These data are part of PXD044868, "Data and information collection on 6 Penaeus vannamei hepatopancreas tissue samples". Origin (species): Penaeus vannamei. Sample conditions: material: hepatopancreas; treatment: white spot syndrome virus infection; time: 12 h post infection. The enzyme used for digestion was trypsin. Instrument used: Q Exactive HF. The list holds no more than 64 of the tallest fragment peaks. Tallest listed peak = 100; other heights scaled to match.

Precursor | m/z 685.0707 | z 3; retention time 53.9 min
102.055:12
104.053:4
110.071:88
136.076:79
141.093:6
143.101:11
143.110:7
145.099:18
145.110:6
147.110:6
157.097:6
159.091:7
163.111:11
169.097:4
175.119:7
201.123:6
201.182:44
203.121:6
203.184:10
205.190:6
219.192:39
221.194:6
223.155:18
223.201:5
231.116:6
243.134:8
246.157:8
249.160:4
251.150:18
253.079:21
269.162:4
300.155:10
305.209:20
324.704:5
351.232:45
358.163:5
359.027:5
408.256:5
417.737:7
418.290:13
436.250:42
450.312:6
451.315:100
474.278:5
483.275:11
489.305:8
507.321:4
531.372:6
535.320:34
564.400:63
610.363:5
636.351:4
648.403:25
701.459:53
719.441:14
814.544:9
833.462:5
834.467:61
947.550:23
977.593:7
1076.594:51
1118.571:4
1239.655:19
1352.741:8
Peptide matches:
* [iTRAQ8plex]-MVLADLEYIHIK[iTRAQ8plex] (0.99)
Elemental formula: C81[13C]14H157N21[15N]2O24S
Monoisotopic mass: 2052.1903 Da
Intensity explained: 71%
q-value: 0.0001
Taxon: Penaeus vannamei
Peaks accounted for: 102.055: E immonium, 104.053: M immonium, 110.071: H immonium, 136.076: Y immonium, 223.155: internal IH-28, 243.134: internal LE, 251.150: internal IH, 300.155: internal LAD, 305.209: cleaved tag, 351.232: y3^2+, 408.256: a1, 436.250: b1, 451.315: y1, 489.305: y5^2+, 507.321: a2, 535.320: b2, 564.400: y2, 610.363: y7^2+, 648.403: b3, 701.459: y3, 719.441: b4, 814.544: y4, 834.467: b5, 947.550: b6, 1076.594: b7, 1239.655: b8, 1352.741: b9